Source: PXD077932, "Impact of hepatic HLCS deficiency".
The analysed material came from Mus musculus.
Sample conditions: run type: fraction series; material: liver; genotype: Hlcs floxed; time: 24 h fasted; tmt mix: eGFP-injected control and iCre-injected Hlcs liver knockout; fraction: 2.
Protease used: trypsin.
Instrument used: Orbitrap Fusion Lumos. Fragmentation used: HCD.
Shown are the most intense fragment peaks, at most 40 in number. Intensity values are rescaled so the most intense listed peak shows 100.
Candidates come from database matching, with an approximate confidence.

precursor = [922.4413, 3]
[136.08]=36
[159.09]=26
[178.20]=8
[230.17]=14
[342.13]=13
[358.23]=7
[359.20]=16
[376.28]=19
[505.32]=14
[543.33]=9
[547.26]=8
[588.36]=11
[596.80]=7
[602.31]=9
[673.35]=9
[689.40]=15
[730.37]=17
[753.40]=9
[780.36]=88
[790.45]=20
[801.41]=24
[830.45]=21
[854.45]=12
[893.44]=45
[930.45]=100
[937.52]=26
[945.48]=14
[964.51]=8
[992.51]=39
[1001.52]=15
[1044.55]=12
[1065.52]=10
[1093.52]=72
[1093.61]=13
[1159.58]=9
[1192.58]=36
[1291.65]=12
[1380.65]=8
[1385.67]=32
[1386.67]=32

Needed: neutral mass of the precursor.
From (m/z − 1.00728) × 3 we get 2764.302 Da.

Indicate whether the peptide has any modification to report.
Yes; a TMT 6/10/11-plex tag on the N-terminus and carbamidomethylation on C4.

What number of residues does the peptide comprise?
Peptide length = 22 residues.

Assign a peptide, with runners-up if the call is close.
  [TMT6plex]-GAFC[Carbamidomethyl]DLVWSDPEDVDTWAISPR [99%]

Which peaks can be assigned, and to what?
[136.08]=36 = unassigned
[159.09]=26 = imm W
[178.20]=8 = unassigned
[230.17]=14 = intact tag
[342.13]=13 = int(DPE)
[358.23]=7 = b2
[359.20]=16 = y3
[376.28]=19 = unassigned
[505.32]=14 = unassigned
[543.33]=9 = y5
[547.26]=8 = unassigned
[588.36]=11 = unassigned
[596.80]=7 = unassigned
[602.31]=9 = unassigned
[673.35]=9 = unassigned
[689.40]=15 = unassigned
[730.37]=17 = unassigned
[753.40]=9 = unassigned
[780.36]=88 = b5
[790.45]=20 = unassigned
[801.41]=24 = unassigned
[830.45]=21 = y7
[854.45]=12 = unassigned
[893.44]=45 = b6
[930.45]=100 = unassigned
[937.52]=26 = unassigned
[945.48]=14 = y8
[964.51]=8 = a7
[992.51]=39 = b7
[1001.52]=15 = unassigned
[1044.55]=12 = y9
[1065.52]=10 = unassigned
[1093.52]=72 = unassigned
[1093.61]=13 = unassigned
[1159.58]=9 = y10
[1192.58]=36 = unassigned
[1291.65]=12 = unassigned
[1380.65]=8 = b10
[1385.67]=32 = y12
[1386.67]=32 = y12+i
Another precursor seems to contribute: [TMT6plex]-WGEAGAEYVVESTGVFTTM[Oxidation]EK[TMT6plex] (3+), giving y1 (376.28) | y2 (505.32) | b3 (602.31) | b4 (673.35) | b5 (730.37) | y4 (753.40) | b6 (801.41) | y5 (854.45) | b7 (930.45) | y6 (1001.52) | b8 (1093.52) | b9 (1192.58) | b10 (1291.65)